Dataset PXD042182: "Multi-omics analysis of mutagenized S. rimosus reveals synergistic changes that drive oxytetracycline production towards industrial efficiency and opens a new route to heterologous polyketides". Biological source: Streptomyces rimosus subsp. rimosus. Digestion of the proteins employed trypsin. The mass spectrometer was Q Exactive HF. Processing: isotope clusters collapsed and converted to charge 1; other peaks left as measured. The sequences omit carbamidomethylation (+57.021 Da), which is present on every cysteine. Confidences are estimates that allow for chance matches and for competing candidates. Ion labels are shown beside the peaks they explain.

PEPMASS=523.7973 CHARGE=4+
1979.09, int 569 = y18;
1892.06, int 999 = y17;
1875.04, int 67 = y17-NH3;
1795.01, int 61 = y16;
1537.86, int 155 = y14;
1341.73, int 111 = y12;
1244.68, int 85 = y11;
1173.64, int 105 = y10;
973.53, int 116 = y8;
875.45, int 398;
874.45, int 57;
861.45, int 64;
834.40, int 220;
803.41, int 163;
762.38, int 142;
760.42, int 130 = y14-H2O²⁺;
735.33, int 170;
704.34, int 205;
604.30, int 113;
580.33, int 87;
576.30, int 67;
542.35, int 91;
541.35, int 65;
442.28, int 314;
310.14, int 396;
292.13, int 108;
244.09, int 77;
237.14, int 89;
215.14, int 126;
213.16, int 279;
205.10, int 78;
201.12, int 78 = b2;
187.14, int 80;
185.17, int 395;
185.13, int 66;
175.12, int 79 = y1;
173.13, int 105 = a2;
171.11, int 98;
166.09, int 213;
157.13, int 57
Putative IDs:
* ISPTRPVPASIPRPEYVGR [high, 99%]
Modifications: none
Calculated mass: 2091.1589 Da
Order not fixed by the main ion series: T4-R5, P6-V7, S10-I11, P12-G18